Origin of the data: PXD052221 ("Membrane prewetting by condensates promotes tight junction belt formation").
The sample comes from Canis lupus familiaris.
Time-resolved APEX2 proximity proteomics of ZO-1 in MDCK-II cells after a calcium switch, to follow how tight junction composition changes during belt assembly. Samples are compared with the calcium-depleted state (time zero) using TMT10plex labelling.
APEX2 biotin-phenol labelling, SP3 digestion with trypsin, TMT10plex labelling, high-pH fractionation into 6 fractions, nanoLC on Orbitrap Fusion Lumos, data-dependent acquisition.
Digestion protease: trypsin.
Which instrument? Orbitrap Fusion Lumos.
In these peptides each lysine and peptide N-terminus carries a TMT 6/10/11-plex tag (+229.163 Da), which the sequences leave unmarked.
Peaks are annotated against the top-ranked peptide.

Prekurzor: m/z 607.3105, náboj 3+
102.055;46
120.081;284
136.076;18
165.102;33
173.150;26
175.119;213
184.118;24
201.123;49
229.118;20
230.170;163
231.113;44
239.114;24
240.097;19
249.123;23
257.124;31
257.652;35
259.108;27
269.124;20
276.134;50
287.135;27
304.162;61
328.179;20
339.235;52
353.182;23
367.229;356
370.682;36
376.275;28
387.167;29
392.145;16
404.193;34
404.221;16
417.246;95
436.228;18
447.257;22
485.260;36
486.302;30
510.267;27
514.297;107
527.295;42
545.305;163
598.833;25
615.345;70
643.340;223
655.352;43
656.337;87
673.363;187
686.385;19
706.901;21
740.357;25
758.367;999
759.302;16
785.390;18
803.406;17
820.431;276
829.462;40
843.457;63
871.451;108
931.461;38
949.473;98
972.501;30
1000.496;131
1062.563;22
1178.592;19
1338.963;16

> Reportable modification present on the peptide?
No.

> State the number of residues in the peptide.
12 amino acid residues.

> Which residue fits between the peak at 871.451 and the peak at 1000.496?
A difference of 129.045 is observed; it matches glutamate (E), residue mass 129.043.

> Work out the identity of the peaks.
175.119: y1, 304.162: y2, 417.246: y3, 545.305: y4, 673.363: y5, 820.431: y6, 949.473: y7, 1062.563: y8, 367.229: b1, 184.118: b1 2+, 514.297: b2, 257.652: b2 2+, 643.340: b3, 758.367: b4, 871.451: b5, 436.228: b5 2+, 1000.496: b6, 287.135: y2-NH3, 527.295: y4-H2O, 655.352: y5-H2O, 656.337: y5-NH3, 328.179: y5-H2O 2+, 803.406: y6-NH3, 931.461: y7-H2O, 740.357: b4-H2O, 370.682: b4-H2O 2+, 339.235: a1, 486.302: a2, 615.345: a3, 843.457: a5, 972.501: a6, 201.123: int. DL-CO, 229.118: int. DL, 257.124: int. QQ, 276.134: int. FQ, 392.145: int. FED, 404.193: int. FQQ, 102.055: Imm-E, 120.081: Imm-F, 230.170: tag ion

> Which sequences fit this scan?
{"HFEDLEFQQLER": "secure"}

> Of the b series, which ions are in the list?
b1, b2, b3, b4, b5 and b6.

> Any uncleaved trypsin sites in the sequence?
The peptide contains none.

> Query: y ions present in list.
y1, y2, y3, y4, y5, y6, y7 and y8.